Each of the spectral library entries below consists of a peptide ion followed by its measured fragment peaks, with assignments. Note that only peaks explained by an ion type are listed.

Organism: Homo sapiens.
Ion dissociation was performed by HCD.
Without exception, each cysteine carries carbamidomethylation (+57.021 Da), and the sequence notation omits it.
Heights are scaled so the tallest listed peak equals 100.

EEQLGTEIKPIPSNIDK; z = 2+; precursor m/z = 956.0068
* 129.102: 10 (y1-18)
* 130.087: 4 (y1-17)
* 147.113: 12 (y1)
* 231.099: 3 (a2)
* 241.081: 16 (b2-18)
* 258.107: 4 (int. EQ)
* 259.093: 3 (b2)
* 262.140: 25 (y2)
* 270.108: 3 (int. GTE-18)
* 288.119: 3 (int. GTE)
* 299.135: 8 (int. PSN)
* 339.240: 2 (int. IKP)
* 369.141: 41 (b3-18)
* 375.224: 8 (y3)
* 387.152: 33 (b3)
* 401.205: 5 (int. LGTE)
* 482.226: 5 (b4-18)
* 489.264: 3 (y4)
* 500.234: 4 (b4)
* 527.249: 14 (int. PSNID)
* 539.244: 5 (b5-18)
* 557.253: 3 (b5)
* 576.303: 3 (y5)
* 640.295: 4 (b6-18)
* 655.343: 3 (y6-18)
* 673.352: 100 (y6)
* 706.390: 4 (y13^2)
* 762.933: 10 (y14^2)
* 769.337: 11 (b7-18)
* 786.424: 3 (y7)
* 787.342: 12 (b7)
* 818.449: 13 (y15-17^2)
* 826.971: 14 (y15^2)
* 865.474: 4 (y8-18)
* 882.423: 12 (b8-18)
* 883.490: 62 (y8)
* 900.433: 10 (b8)
* 947.003: 39 (precursor-18^2)
* 947.502: 59 (precursor-17^2)
* 1011.582: 27 (y9)
* 1124.666: 13 (y10)
* 1220.655: 4 (b11-18)
* 1238.660: 18 (b11)
* 1253.711: 12 (y11)
* 1354.763: 9 (y12)
* 1394.757: 3 (y13-17)
* 1411.783: 31 (y13)
* 1524.864: 5 (y14)
Assignment confidence: 99%